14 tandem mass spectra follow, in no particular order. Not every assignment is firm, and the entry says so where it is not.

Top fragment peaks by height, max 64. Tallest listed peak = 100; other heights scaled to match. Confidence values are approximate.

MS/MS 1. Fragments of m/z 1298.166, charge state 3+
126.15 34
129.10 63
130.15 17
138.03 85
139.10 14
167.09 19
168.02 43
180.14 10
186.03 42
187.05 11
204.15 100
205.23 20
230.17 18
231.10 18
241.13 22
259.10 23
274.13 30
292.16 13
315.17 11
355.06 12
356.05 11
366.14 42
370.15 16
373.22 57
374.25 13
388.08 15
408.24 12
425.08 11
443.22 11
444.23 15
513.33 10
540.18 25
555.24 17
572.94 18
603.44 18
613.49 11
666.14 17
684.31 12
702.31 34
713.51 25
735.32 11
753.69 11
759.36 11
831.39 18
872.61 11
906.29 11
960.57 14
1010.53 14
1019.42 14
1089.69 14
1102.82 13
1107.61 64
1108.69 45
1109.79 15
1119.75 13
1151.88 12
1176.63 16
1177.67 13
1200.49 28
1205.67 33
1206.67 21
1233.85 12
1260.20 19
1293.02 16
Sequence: no reliable match

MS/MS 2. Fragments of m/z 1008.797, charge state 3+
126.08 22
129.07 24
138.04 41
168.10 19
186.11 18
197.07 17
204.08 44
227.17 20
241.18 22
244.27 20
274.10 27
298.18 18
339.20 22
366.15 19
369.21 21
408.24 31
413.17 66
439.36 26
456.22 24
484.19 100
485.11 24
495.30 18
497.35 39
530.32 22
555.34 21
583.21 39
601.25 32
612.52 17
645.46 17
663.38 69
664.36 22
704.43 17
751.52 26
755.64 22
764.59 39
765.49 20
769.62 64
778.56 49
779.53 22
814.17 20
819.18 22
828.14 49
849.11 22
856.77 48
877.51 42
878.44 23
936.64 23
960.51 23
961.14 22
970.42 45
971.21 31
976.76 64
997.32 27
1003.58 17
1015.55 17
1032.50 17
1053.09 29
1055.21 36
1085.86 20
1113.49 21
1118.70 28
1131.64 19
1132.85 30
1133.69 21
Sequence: RFPEAPSC[Carbamidomethyl]SVSISHVGPIADSS[Phospho]PASSSSK (85%) or RFPEAPSC[Carbamidomethyl]SVSISHVGPIADS[Phospho]SPASSSSK (10%)
PTMs: carbamidomethylation on C8 and phosphorylation on S22; Taxon: Homo sapiens; Order not fixed by the main ion series: R1-E4, P6-V10, S11-H14, P17-S22, P23-A24, S26-K29
What each peak is for the leading candidate:
- a1 or y1-H2O, 129.07
- y4, 408.24
- y5, 495.30
- b4, 530.32
- b5, 601.25
- y7, 663.38
- y7 isotope, 664.36
- b14-H2O++, 769.62
- b14++, 778.56
- b15++, 828.14
- b16++, 856.77
- b19++ or y20++, 997.32
- y10 or b9, 1032.50
- b10-H2O, 1113.49
- y12-H3PO4, 1118.70
- b10, 1131.64
- b22-H3PO4++, 1132.85

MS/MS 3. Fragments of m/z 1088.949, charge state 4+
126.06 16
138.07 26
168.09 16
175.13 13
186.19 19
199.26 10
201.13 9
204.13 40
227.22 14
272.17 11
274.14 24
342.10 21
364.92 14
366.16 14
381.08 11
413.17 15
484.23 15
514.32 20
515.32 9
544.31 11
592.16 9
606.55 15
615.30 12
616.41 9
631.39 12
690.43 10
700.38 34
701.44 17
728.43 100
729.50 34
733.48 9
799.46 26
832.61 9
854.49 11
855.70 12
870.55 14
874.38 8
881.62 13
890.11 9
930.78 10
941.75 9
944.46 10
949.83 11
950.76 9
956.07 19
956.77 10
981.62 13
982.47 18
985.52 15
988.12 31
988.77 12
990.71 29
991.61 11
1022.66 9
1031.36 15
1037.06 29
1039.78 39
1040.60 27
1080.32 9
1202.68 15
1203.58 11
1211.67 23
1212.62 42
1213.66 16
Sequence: unidentified

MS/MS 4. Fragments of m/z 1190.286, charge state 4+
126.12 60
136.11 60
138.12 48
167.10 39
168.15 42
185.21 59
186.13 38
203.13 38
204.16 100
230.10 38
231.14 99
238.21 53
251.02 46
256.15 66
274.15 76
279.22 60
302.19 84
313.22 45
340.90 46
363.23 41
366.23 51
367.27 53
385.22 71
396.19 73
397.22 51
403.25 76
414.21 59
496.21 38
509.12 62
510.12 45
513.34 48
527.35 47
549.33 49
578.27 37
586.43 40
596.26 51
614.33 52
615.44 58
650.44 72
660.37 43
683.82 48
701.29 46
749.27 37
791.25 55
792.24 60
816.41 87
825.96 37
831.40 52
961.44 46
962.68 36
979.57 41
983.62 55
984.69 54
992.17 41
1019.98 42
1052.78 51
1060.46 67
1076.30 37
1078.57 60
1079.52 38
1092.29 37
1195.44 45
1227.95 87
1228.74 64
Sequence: unknown

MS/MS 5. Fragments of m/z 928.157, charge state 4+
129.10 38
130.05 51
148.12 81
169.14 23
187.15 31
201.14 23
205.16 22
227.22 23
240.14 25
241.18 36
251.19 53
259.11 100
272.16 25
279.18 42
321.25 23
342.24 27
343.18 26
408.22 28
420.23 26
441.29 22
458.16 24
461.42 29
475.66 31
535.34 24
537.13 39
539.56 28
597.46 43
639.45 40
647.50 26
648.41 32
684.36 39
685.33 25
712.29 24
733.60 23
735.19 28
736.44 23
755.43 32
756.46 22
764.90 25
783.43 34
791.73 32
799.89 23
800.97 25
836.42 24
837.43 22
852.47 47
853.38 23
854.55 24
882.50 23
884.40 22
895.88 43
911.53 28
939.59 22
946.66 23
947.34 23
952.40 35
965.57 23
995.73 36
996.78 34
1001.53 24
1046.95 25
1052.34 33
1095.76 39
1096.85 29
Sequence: DRWPEVS[Phospho]PEDTQSLSLSEES[Phospho]PSKETSLDVSSK (65%) or DRWPEVS[Phospho]PEDTQSLSLS[Phospho]EESPSKETSLDVSSK (15%) or DRWPEVS[Phospho]PEDTQSLS[Phospho]LSEESPSKETSLDVSSK (5%)
Taxon: Homo sapiens
What each peak is for the leading candidate:
- y1-H2O, 129.10
- b2, 272.16
- y3, 321.25
- y4, 420.23
- b3-NH3, 441.29
- b3, 458.16
- b7++ or b8-H3PO4++, 475.66
- y5, 535.34
- b10-H3PO4++ or y16+++, 597.46
- y12++, 639.45
- y6, 648.41
- b5, 684.36
- y7, 735.19
- b13-H3PO4++ or a6, 755.43
- b6, 783.43
- y8, 836.42
- b7-H3PO4, 852.47
- b7-H3PO4 isotope, 853.38
- y16++, 895.88
- y18-H3PO4++, 946.66
- y9, 965.57
- y18++, 995.73
- y19++, 1052.34
- y20++, 1095.76

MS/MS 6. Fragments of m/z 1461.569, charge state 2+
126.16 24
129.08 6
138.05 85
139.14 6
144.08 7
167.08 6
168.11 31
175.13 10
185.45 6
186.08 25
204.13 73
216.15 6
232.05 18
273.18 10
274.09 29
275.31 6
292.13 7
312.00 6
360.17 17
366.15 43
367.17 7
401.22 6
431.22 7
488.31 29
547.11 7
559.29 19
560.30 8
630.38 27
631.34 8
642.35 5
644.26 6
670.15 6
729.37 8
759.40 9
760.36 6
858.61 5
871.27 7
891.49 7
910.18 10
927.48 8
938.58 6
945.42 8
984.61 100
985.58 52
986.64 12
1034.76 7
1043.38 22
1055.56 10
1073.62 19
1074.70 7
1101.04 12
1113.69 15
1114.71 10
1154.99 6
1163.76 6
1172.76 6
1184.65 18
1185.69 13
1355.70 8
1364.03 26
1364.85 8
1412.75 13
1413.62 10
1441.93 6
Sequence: T[Phospho]TESGSDSES[Phospho]KPDQEAEPQEAAGAQGR (15%) or TTES[Phospho]GSDSES[Phospho]KPDQEAEPQEAAGAQGR (15%) or TT[Phospho]ESGSDSES[Phospho]KPDQEAEPQEAAGAQGR (15%) or TTESGSDS[Phospho]ES[Phospho]KPDQEAEPQEAAGAQGR (10%)
What each peak is for the leading candidate:
- y1, 175.13
- y2, 232.05
- y3, 360.17
- b4-H3PO4, 401.22
- y4, 431.22
- y5, 488.31
- y6, 559.29
- y6 isotope, 560.30
- y7, 630.38
- y7 isotope, 631.34
- y8, 759.40
- y17++, 891.49
- y10, 984.61
- y10 isotope, 985.58
- b10-H3PO4, 1043.38
- y11, 1113.69
- y11 isotope, 1114.71
- y23-H3PO4++, 1163.76
- y12, 1184.65
- y12 isotope, 1185.69
- p-H3PO4++, 1412.75

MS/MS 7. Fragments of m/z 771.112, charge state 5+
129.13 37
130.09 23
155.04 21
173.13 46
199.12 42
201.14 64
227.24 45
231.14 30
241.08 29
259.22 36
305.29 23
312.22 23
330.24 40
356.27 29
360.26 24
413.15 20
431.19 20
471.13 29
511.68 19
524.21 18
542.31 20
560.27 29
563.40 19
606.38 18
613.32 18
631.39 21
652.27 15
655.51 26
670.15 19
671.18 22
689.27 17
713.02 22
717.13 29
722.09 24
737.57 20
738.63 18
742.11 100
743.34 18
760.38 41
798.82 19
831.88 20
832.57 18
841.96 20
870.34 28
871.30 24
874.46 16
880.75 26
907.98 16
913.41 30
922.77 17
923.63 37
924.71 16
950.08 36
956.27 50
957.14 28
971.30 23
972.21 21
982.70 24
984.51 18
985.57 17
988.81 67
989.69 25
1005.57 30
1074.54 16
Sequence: AETEEAEEPEEDGEEHVC[Carbamidomethyl]VSASKHS[Phospho]PTEDEESAK (90%)
PTMs: carbamidomethylation on C18 and phosphorylation on S25; Taxon: Homo sapiens; Order not fixed by the main ion series: A1-E2, T3-E4, P9-E10, D12-V19, S20-K23, H24-S25, P26-D29, S32-K34
What each peak is:
- y1-H2O, 129.13
- a2, 173.13
- b2, 201.14
- y3, 305.29
- b4-H2O, 413.15
- b4, 431.19
- b5-H2O, 542.31
- b5, 560.27
- y5, 563.40
- b6-H2O, 613.32
- b6, 631.39
- y11++, 655.51
- b7, 760.38
- y15++, 841.96
- y23+++, 870.34
- y24+++, 913.41
- b25+++, 950.08
- b17++ or y25+++, 956.27
- y26+++, 988.81
- y9, 1005.57
- y10-H3PO4 or y28+++, 1074.54

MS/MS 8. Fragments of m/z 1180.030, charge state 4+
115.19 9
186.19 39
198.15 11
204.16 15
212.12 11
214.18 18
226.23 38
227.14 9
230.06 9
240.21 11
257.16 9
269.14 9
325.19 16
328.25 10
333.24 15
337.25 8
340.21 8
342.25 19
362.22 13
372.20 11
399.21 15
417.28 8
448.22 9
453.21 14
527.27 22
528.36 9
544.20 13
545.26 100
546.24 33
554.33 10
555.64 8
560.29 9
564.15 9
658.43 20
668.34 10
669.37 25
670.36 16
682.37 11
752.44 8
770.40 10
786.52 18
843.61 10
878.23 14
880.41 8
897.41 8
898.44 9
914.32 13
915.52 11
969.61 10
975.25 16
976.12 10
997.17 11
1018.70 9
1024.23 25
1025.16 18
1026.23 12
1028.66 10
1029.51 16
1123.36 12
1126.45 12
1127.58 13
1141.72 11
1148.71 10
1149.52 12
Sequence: no confident match

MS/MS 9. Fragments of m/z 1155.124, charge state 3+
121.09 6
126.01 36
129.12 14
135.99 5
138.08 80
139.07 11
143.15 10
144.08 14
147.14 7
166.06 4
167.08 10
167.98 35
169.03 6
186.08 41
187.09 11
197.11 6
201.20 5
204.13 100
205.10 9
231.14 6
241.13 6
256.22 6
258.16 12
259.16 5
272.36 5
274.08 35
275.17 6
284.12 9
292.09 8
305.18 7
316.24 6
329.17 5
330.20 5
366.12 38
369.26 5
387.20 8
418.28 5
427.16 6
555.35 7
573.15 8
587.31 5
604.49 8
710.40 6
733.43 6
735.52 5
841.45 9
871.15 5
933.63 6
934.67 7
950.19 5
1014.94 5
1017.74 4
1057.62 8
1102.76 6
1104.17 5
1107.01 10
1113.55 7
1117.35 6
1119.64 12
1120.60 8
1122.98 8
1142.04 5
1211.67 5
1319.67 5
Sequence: unknown

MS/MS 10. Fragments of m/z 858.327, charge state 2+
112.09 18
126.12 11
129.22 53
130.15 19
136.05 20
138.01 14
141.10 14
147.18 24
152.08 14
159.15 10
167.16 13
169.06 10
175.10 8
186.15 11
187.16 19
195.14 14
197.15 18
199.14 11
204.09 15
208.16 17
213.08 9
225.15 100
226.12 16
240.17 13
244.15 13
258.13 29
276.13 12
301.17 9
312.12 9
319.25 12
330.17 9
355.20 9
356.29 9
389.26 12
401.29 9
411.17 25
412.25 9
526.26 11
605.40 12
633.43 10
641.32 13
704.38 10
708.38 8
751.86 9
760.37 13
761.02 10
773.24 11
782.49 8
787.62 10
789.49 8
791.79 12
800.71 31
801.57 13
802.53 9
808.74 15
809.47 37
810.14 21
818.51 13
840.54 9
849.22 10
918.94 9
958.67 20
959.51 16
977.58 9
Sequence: SHWDDSTS[Phospho]DSELEK (55%) or SHWDDS[Phospho]TSDSELEK (25%) or SHWDDST[Phospho]SDSELEK (10%) or SHWDDSTSDS[Phospho]ELEK (5%)
Taxon: Homo sapiens
What each peak is for the leading candidate:
- y1-H2O, 129.22
- y1, 147.18
- imm W, 159.15
- a2, 197.15
- b2, 225.15
- y2-H2O, 258.13
- y2, 276.13
- y3, 389.26
- b3, 411.17
- b3 isotope, 412.25
- b4, 526.26
- y5, 605.40
- b5, 641.32
- y7-H3PO4, 789.49
- p-H3PO4++, 809.47
- p-H2O++, 849.22
- y9-H3PO4, 977.58

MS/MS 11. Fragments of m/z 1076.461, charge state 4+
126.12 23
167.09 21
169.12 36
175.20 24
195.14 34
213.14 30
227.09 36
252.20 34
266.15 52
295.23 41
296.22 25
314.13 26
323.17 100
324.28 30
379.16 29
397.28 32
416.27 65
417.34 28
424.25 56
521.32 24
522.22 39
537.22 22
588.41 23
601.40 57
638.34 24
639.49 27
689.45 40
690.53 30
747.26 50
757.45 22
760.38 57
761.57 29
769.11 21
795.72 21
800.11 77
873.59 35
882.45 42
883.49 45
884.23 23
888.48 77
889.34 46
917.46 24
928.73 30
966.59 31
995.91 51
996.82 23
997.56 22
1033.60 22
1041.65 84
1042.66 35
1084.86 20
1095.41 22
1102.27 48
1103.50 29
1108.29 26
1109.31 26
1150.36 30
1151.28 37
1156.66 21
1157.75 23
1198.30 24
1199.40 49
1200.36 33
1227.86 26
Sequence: no confident match

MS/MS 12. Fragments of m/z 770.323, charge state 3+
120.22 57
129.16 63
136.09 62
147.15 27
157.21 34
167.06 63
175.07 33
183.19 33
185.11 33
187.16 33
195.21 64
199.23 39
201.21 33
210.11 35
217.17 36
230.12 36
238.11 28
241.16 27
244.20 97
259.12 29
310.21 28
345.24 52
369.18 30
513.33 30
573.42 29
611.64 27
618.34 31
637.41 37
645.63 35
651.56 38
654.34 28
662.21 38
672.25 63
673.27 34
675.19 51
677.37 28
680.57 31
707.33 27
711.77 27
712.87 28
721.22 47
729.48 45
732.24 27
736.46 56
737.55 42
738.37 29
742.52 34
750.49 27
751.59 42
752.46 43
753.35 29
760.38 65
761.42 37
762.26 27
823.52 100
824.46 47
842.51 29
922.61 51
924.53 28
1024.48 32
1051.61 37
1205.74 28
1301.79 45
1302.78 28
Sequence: SPLS[Phospho]PDT[Phospho]PSSEEVSYEVTPK (25%) or S[Phospho]PLS[Phospho]PDTPSSEEVSYEVTPK (15%) or SPLS[Phospho]PDTPS[Phospho]SEEVSYEVTPK (15%) or S[Phospho]PLSPDT[Phospho]PSSEEVSYEVTPK (15%)
What each peak is for the leading candidate:
- y1-H2O, 129.16
- imm Y, 136.09
- y1, 147.15
- a2, 157.21
- b2, 185.11
- y2, 244.20
- y3, 345.24
- y5, 573.42
- b6, 677.37
- y6, 736.46
- b7-H3PO4, 760.38
- b7-H3PO4 isotope, 761.42
- y7, 823.52
- y7 isotope, 824.46
- y8, 922.61
- b16-H2O++, 924.53
- b18-H2O++ or b9-H2O, 1024.48
- y9, 1051.61

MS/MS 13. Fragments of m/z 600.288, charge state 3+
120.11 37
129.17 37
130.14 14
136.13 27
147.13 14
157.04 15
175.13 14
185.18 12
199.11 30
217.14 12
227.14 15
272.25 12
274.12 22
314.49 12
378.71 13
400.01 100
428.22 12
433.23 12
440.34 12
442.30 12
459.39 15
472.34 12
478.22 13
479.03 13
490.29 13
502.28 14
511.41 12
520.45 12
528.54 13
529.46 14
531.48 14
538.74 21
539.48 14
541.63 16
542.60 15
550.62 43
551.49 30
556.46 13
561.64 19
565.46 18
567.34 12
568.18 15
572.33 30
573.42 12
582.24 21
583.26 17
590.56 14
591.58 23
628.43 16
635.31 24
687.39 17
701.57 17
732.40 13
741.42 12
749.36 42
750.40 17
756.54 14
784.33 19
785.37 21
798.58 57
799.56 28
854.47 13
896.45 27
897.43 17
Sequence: none found

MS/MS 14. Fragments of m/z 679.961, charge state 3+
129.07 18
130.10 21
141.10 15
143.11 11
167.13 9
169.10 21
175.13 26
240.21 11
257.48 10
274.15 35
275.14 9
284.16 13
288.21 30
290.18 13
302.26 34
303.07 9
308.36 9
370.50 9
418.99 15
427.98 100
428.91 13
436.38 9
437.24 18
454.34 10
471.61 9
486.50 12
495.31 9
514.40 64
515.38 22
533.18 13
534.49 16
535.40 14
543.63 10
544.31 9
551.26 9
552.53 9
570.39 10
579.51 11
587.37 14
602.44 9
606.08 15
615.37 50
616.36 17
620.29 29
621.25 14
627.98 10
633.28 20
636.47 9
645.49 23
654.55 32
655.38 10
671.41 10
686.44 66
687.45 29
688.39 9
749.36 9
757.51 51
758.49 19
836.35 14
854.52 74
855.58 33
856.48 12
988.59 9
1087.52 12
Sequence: no reliable match

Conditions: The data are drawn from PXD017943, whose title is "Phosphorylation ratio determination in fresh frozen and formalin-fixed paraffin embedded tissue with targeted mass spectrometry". The sample was taken from Homo sapiens. Mass spectrometer used: Orbitrap Fusion Lumos. The fragment scans are low resolution (about ±0.5 m/z).